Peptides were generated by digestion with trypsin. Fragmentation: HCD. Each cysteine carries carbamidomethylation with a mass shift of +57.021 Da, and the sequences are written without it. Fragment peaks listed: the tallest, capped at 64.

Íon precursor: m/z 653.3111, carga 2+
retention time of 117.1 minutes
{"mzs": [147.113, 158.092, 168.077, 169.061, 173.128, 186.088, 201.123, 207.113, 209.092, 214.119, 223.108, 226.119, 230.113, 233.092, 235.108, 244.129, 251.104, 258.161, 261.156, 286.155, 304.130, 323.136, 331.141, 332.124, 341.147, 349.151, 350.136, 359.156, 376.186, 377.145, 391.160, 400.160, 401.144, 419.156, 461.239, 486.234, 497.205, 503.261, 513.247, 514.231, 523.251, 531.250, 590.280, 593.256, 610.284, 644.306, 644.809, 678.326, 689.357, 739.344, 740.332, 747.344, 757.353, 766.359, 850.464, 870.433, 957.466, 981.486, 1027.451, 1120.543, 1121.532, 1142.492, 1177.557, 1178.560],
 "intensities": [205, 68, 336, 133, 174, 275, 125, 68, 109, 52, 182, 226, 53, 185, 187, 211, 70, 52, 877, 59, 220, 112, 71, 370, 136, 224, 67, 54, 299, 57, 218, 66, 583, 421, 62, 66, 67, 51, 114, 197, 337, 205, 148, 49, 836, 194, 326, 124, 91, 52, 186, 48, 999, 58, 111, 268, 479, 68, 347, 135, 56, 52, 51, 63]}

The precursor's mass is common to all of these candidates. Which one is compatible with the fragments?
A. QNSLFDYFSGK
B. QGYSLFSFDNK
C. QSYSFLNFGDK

B
Series b and y, matched ions: 2 for A, 12 for B and 2 for C.

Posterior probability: 0.99
Assigned peaks:
ion	m/z
y1+	147.113
a2+	158.092
b2-H2O+	168.077
b2-NH3+	169.061
int(SL-CO)	173.128
b2+	186.088
int(SL)	201.123
int(FS-CO)	207.113
int(YS-CO)	223.108
int(YS-H2O)	233.092
int(FS)	235.108
y2-NH3+	244.129
int(YS)	251.104
y2+	261.156
b3-H2O+	331.141
b3-NH3+	332.124
b3+	349.151
int(SFD)	350.136
y3-NH3+	359.156
y3+	376.186
int(FDN)	377.145
b4-NH3+	419.156
int(FSFD)	497.205
y4+	523.251
b5-H2O+	531.250
y5-NH3+	593.256
y5+	610.284
precursor-H2O++	644.306
b6-H2O+	678.326
y6-H2O+	739.344
y6-NH3+	740.332
y6+	757.353
y7+	870.433
y8+	957.466
b9-H2O+	1027.451
y9+	1120.543
b10-NH3+	1142.492
y10+	1177.557
y10+ isotope	1178.560